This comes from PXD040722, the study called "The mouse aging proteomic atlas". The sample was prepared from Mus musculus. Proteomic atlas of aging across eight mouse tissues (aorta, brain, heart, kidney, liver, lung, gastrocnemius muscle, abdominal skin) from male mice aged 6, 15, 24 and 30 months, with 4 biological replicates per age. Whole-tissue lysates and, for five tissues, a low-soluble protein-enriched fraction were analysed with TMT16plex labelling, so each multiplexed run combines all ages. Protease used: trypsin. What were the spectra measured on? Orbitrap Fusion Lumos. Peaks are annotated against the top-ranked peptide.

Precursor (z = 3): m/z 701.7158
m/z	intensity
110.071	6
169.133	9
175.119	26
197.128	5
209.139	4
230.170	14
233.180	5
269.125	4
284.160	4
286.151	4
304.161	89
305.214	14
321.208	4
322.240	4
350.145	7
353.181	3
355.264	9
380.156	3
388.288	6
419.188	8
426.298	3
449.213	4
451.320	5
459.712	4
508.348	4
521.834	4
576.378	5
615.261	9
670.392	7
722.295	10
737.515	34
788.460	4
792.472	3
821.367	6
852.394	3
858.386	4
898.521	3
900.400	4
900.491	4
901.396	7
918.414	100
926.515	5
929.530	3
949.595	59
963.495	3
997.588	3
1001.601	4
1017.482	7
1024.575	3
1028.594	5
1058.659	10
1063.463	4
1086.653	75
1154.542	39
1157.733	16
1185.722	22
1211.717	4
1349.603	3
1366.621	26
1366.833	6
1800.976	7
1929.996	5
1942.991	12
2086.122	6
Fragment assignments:
175.12 y1 +R
304.16 y2 +E
419.19 y3 +D
722.30 y6 +SSE
821.37 y7 +V
918.41 y8 +P
459.71 y8^2
1017.48 y9 +V
1154.54 y10 +H
1366.62 y12 +PD
737.52 b1 +(+304.21)-K(+304.21)
949.60 b3 +PD
1086.65 b4 +H
1185.72 b5 +V
900.49 b11^2
286.15 y2-H2O
900.40 y8-H2O
901.40 y8-NH3
1349.60 y12-NH3
1058.66 a4
1157.73 a5
169.13 VP-CO internal
197.13 VP internal
284.16 PVS internal
350.15 PDH internal
449.21 PDHV internal
615.26 PVSSED internal
110.07 immonium H
305.21 intact tag
Candidate sequences: {"(+304.21)-K(+304.21)PDHVPVSSEDER": "99%"}
Backbone bonds with an ion: 9 of 12
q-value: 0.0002
From protein: Ubiquitin-like modifier-activating enzyme 6 (Uba6, Q8C7R4)
Taxon: Mus musculus